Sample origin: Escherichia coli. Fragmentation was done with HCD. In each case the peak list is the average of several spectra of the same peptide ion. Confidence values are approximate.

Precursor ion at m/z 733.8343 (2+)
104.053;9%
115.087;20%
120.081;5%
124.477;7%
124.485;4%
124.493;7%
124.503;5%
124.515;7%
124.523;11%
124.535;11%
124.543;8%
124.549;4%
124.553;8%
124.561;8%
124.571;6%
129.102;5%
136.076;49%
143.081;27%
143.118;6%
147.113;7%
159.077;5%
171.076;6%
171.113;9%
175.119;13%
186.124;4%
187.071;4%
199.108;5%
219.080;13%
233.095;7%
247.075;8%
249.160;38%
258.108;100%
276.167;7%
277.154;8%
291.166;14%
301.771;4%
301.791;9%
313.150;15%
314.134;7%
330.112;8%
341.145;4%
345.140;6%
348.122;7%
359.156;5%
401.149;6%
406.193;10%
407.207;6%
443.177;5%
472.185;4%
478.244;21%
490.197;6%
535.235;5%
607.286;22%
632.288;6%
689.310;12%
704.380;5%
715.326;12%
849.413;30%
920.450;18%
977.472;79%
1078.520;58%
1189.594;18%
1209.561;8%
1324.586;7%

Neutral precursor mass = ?
It is 1465.654 Da, since (m/z − 1.00728) × 2 gives that value.

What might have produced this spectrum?
  AADMTGADI(me)EAMTR: 0.99

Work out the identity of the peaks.
175.119 -> y1, 276.167 -> y2, 407.207 -> y3, 478.244 -> y4, 607.286 -> y5, 849.413 -> y7, 920.450 -> y8, 977.472 -> y9, 1078.520 -> y10, 1209.561 -> y11, 1324.586 -> y12, 143.081 -> b2, 258.108 -> b3, 490.197 -> b5, 689.310 -> y13-H2O++, 472.185 -> b5-H2O, 115.087 -> a2, 159.077 -> internal-TG, 187.071 -> internal-AD, 219.080 -> internal-DM-CO, 233.095 -> internal-MT, 247.075 -> internal-DM, 330.112 -> internal-DMT-H2O, 345.140 -> internal-TGAD, 348.122 -> internal-DMT, 104.053 -> immonium M

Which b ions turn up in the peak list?
b2, b3 and b5.

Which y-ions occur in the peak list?
y1, y2, y3, y4, y5, y7, y8, y9, y10, y11 and y12.

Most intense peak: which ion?
The peak at m/z 258.108 is b3: the first 3 residues (AAD), charge 1+.

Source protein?
Large ribosomal subunit protein uL11 (rplK, P0A7J7), residues 114 to 127.